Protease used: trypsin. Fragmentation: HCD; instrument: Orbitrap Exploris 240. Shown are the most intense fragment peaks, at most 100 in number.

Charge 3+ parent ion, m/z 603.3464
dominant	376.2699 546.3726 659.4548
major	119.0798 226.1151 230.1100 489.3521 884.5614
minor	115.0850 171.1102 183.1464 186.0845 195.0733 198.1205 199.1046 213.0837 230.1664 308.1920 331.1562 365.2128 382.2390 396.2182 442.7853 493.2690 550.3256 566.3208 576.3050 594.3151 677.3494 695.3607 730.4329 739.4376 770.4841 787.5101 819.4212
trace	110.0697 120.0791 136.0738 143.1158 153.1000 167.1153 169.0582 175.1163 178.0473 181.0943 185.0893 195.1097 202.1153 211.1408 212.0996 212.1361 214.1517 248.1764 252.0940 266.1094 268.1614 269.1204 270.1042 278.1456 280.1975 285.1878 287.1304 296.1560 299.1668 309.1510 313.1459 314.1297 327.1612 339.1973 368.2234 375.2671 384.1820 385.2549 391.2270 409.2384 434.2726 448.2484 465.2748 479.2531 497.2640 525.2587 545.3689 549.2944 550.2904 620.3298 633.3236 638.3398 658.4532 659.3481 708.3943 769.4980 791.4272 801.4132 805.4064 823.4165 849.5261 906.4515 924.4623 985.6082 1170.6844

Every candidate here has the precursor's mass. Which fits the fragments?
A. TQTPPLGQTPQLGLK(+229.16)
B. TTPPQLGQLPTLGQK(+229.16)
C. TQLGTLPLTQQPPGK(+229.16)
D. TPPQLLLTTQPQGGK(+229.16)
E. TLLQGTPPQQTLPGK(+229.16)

A, i.e. TQTPPLGQTPQLGLK(+229.16). Tally of matched b and y ions: 17 for A, 7 for B, 2 for C, 3 for D and 1 for E.

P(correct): 0.99
Peak annotations: 143.1158 [internal LG-CO]; 167.1153 [internal PP-CO]; 171.1102 [internal LG]; 181.0943 [internal TP-H2O]; 183.1464 [internal PL-CO]; 186.0845 [internal GQ]; 195.1097 [internal PP]; 198.1205 [internal PQ-CO]; 199.1046 [internal TP]; 202.1153 [a2]; 211.1408 [internal PL]; 212.0996 [b2-H2O]; 213.0837 [b2-NH3]; 226.1151 [internal PQ]; 230.1100 [b2]; 230.1664 [intact tag]; 268.1614 [internal PLG]; 269.1204 [internal GQT-H2O]; 278.1456 [internal TPP-H2O]; 287.1304 [internal GQT]; 296.1560 [internal TPP]; 299.1668 [internal LGQ]; 308.1920 [internal PPL]; 309.1510 [internal QTP-H2O]; 313.1459 [b3-H2O]; 314.1297 [b3-NH3]; 327.1612 [internal QTP]; 331.1562 [b3]; 339.1973 [internal PQL]; 365.2128 [internal PPLG]; 376.2699 [y1]; 384.1820 [internal GQTP]; 396.2182 [internal PLGQ]; 409.2384 [internal TPPL]; 434.2726 [y6-NH3++]; 442.7853 [y6++]; 489.3521 [y2]; 493.2690 [internal PPLGQ]; 497.2640 [a5]; 525.2587 [b5]; 546.3726 [y3]; 594.3151 [internal PPLGQT]; 620.3298 [b6-H2O]; 638.3398 [b6]; 659.4548 [y4]; 677.3494 [b7-H2O]; 695.3607 [b7]; 730.4329 [y12-H2O++]; 739.4376 [y12++]; 770.4841 [y5-NH3]; 787.5101 [y5]; 805.4064 [b8-H2O]; 823.4165 [b8]; 884.5614 [y6]; 906.4515 [b9-H2O]; 924.4623 [b9]; 985.6082 [y7]; 1170.6844 [y9]